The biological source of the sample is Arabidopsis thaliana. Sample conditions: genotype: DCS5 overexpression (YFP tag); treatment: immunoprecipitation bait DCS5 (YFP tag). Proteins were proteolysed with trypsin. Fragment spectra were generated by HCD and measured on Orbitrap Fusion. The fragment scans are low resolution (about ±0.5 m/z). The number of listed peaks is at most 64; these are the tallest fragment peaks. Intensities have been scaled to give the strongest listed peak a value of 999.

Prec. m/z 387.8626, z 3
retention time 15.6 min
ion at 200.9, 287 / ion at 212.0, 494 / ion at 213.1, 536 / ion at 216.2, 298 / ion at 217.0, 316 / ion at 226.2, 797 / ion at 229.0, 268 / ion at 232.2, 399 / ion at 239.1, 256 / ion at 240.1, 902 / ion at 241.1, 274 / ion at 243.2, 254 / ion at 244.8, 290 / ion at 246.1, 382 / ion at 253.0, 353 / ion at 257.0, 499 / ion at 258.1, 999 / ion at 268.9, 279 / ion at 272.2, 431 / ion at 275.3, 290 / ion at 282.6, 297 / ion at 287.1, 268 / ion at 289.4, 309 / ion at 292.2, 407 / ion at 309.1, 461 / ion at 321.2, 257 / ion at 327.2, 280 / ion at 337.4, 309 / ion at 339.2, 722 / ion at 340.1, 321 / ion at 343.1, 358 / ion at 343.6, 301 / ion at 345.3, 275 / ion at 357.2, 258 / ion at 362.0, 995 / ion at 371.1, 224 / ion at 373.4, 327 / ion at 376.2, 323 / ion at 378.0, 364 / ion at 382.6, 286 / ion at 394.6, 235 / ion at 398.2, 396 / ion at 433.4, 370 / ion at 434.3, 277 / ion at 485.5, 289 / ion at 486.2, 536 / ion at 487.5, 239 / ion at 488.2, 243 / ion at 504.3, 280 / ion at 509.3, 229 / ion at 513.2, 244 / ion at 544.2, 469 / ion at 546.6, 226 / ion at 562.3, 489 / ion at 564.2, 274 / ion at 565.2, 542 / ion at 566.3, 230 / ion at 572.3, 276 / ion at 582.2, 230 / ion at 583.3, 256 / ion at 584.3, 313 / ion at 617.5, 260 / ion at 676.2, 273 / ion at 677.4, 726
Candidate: QEVKDEASQK
Confidence: 0.99
Alternative assignments: none
Monoisotopic mass: 1160.5673 Da; Precursor error: -1.2 ppm; Matched intensity: 18%; Backbone bonds with an ion: 7 of 9; Residues whose order the peaks leave open: Q1-E2, Q9-K10
Interpreted peaks: 258.1 -> b2+ | 362.0 -> y3+ | 677.4 -> y6+ | 562.3 -> y5+ | 433.4 -> y4+ | 275.3 -> y2+ | 357.2 -> b3+ | 243.2 -> b4++